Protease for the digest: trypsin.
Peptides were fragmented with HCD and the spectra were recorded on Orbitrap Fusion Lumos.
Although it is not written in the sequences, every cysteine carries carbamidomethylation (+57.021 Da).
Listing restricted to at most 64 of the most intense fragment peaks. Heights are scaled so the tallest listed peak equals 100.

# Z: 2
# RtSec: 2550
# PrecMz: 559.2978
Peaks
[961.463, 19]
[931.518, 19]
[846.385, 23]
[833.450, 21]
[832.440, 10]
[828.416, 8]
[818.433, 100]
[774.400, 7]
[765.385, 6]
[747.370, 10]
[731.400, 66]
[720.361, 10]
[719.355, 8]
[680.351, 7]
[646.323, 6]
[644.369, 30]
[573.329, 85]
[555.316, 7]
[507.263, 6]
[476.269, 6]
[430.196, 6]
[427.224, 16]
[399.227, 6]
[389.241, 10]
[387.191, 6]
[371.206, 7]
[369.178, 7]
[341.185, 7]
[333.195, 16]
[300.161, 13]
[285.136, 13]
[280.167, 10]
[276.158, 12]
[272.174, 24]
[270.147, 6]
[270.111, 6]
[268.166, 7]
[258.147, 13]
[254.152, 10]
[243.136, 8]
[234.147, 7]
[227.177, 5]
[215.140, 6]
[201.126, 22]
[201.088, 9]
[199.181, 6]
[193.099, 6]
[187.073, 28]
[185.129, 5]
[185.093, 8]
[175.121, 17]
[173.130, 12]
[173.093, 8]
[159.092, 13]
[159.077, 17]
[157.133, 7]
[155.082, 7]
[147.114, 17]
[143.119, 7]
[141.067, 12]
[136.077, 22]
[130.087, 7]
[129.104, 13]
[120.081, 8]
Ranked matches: {"ADLSSAPSIEK": "very high"}
Chemical formula: C47H80N12O19; Monoisotopic mass: 1116.5663 Da; Precursor error: +13.2 ppm; Intensity explained: 56%; Measured neutral mass: 1116.581 Da
Peak identities: y1 (147.114) | y2 (276.158) | y3 (389.241) | y5 (573.329) | y6 (644.369) | y7 (731.400) | y8 (818.433) | y9 (931.518) | b2 (187.073) | b3 (300.161) | b4 (387.191) | y1-H2O (129.104) | y1-NH3 (130.087) | y2-H2O (258.147) | y5-H2O (555.316) | b4-H2O (369.178) | a2 (159.077) | int LS-CO (173.130) | int PS (185.093) | int LS (201.126) | int IE-CO (215.140) | int IE (243.136) | int PSIE (427.224)